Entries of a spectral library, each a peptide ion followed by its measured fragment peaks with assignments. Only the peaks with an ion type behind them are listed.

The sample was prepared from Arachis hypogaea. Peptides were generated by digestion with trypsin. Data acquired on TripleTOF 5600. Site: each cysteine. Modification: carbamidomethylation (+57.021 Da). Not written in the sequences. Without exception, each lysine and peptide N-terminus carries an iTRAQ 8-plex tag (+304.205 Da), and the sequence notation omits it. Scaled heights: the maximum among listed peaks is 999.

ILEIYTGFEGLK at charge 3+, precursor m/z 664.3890
136.075 471 Y immonium
305.208 235 whole tag
390.297 81 a1
418.293 539 b1
451.314 482 y1
531.382 160 b2
621.416 273 y3
632.427 84 a3
660.422 999 b3
750.462 103 y4
773.498 216 b4
1094.644 97 b7
Confidence: very strong, 99%